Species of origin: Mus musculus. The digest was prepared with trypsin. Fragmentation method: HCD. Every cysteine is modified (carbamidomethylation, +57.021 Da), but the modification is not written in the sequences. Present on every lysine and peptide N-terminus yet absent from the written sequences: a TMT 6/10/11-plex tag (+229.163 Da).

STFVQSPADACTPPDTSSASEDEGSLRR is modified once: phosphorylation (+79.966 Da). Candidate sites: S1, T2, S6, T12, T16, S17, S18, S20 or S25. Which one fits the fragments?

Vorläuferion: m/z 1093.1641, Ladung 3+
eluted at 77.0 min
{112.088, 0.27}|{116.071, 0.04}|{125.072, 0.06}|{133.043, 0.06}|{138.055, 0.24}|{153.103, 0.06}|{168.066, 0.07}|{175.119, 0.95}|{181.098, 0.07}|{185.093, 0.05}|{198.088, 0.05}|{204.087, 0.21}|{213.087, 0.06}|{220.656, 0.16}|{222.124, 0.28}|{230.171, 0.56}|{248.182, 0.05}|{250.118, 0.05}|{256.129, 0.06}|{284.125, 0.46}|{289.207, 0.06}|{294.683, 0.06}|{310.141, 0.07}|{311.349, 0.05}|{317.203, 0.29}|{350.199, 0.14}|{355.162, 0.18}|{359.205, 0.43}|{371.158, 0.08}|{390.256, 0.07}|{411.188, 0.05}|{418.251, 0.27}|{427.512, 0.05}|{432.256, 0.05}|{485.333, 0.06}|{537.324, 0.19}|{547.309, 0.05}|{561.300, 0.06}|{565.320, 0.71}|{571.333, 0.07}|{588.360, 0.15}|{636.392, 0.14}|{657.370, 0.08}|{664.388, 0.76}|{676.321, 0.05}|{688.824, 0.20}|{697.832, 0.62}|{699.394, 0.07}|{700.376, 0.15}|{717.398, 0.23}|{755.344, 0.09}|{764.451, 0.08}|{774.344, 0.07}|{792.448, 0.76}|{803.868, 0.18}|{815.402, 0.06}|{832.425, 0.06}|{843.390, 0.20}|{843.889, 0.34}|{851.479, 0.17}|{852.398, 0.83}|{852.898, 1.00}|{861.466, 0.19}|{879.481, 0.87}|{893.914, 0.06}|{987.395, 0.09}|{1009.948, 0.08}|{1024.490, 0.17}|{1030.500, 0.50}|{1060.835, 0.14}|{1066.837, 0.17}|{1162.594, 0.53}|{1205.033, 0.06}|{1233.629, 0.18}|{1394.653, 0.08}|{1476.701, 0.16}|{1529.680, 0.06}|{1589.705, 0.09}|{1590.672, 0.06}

Site = T12; peptide = STFVQSPADACT[+79.9663]PPDTSSASEDEGSLRR. Fits T12, not T16: y(13)(2+) at 697.832, y(15)(2+) at 803.868 and y(16)(2+) at 852.398. The observation of y(13)(2+) at 697.832, y(15)(2+) at 803.868 and y(16)(2+) at 852.398 is consistent with T12 and inconsistent with S17. Ion evidence (b(6) at 879.481, b(9) at 1162.594 and b(10) at 1233.629) fits T12, not S6.

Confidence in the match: high
Peak annotations: 112.088 -> immonium R-NH3, 133.043 -> immonium C(cam), 175.119 -> y(1), 185.093 -> int SP, 213.087 -> int PD, 230.171 -> cleaved tag, 256.129 -> int SPA, 284.125 -> int PAD, 289.207 -> a(1), 294.683 -> y(5)(2+), 310.141 -> int PPD, 317.203 -> b(1), 350.199 -> y(6)-H2O(2+), 355.162 -> int PADA, 359.205 -> y(6)(2+), 371.158 -> int SPAD, 390.256 -> a(2), 411.188 -> int PPDT, 418.251 -> b(2), 537.324 -> a(3), 547.309 -> b(3)-H2O, 565.320 -> b(3), 571.333 -> y(5)-NH3, 588.360 -> y(5), 636.392 -> a(4), 664.388 -> b(4), 688.824 -> y(13)-H2O(2+), 697.832 -> y(13)(2+), 699.394 -> y(6)-H2O, 700.376 -> y(6)-NH3, 717.398 -> y(6), 755.344 -> y(14)(2+), 764.451 -> a(5), 792.448 -> b(5), 803.868 -> y(15)(2+), 815.402 -> y(7)-NH3, 832.425 -> y(7), 843.390 -> y(16)-H2O(2+), 843.889 -> y(16)-NH3(2+), 851.479 -> a(6), 852.398 -> y(16)(2+), 852.898 -> y(16)(2+) M+1, 861.466 -> b(6)-H2O, 879.481 -> b(6), 893.914 -> y(17)-H3PO4(2+), 1030.500 -> y(9)-H2O, 1162.594 -> b(9), 1233.629 -> b(10), 1394.653 -> y(13), 1476.701 -> b(12)-H3PO4, 1589.705 -> y(15)-NH3